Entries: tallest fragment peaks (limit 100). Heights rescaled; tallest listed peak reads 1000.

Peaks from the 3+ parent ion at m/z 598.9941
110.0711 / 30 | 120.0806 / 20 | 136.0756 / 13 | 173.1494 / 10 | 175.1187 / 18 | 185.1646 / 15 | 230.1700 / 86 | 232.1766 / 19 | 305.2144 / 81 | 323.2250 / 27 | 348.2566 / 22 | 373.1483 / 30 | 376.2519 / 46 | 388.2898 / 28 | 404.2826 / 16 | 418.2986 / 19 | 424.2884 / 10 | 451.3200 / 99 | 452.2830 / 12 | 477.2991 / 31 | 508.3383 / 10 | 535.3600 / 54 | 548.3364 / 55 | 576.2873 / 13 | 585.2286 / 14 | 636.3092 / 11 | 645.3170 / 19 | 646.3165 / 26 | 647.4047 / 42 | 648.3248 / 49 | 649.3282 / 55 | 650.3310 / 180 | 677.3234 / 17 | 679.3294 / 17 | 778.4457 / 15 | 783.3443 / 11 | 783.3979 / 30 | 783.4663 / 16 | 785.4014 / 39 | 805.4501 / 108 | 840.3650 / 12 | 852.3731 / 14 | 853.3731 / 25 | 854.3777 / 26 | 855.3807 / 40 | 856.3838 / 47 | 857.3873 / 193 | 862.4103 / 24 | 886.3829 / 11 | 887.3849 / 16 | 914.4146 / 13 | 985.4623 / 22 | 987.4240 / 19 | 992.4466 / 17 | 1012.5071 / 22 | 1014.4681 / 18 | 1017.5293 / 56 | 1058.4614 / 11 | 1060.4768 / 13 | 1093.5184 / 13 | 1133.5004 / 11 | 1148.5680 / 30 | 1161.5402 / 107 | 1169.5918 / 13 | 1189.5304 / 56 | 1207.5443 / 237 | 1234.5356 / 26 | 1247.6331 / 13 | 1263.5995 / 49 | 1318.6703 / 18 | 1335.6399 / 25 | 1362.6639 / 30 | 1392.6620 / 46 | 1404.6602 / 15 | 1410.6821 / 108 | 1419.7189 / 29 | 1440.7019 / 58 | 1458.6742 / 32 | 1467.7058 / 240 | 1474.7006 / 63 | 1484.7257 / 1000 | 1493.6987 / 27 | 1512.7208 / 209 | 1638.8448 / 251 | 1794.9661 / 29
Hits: {"[+304.2071]-ATAVMPDGQFK[+304.2071] and a sodium ion in place of a proton (+21.982 Da), position not fixed by the fragments": 0.40}
Measured neutral mass: 1793.960 Da
Labelled peaks: 451.32 y1; 305.21 whole tag; 1017.53 y6; 548.34 b3; 376.25 b1; 647.40 b4; 477.30 b2; 1148.57 y7; 1794.97 p; 1419.72 y10; 1012.51 b7; 348.26 a1; 120.08 imm F; 1318.67 y9; 783.47 y4; 778.45 b5; 1247.63 y8

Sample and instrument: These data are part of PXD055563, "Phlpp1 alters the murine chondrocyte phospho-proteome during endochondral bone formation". The sample material stems from Mus musculus. Sample details: material: chondrocytes; extract: total protein (unenriched); fraction: 08. The enzyme used for digestion was trypsin. For these measurements the instrument was Orbitrap Fusion Lumos.